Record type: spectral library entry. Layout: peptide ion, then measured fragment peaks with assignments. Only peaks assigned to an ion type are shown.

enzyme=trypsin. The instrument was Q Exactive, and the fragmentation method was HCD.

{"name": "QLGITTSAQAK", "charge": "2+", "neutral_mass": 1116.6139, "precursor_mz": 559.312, "mzs": [84.045, 84.081, 86.097, 101.071, 129.102, 130.086, 141.066, 143.118, 147.113, 159.076, 171.113, 187.144, 189.087, 197.128, 200.103, 201.123, 214.155, 215.139, 218.150, 224.139, 225.123, 242.149, 254.150, 272.160, 281.161, 282.144, 287.134, 299.171, 328.198, 329.181, 346.208, 394.244, 417.246, 496.276, 504.277, 550.308, 550.810, 605.324, 706.372, 876.477, 882.466], "intensities": [18, 30, 100, 18, 51, 16, 7, 32, 23, 6, 6, 4, 6, 34, 4, 9, 38, 4, 13, 13, 13, 16, 5, 4, 6, 4, 4, 9, 6, 8, 8, 5, 7, 5, 11, 23, 24, 15, 39, 23, 4], "ann": ["Q-NH3 immonium", "K-NH3 immonium", "L/I immonium", "a(1)+", "y(1)-H2O+", "y(1)-NH3+", "internal SA-H2O", "internal LG-CO", "y(1)+", "internal SA", "internal LG", "internal IT-CO", "internal TS", "internal IT-H2O", "internal AQ", "y(2)-NH3+", "a(2)+", "internal IT", "y(2)+", "b(2)-H2O+", "b(2)-NH3+", "b(2)+", "internal GIT-H2O", "internal GIT", "b(3)-H2O+", "b(3)-NH3+", "internal SAQ", "b(3)+", "y(3)-H2O+", "y(3)-NH3+", "y(3)+", "b(4)-H2O+", "y(4)+", "b(5)-NH3+", "y(5)+", "prec-H2O++", "prec-H2O++ iso1", "y(6)+", "y(7)+", "y(9)+", "b(9)-H2O+"]}
Reliability: 90%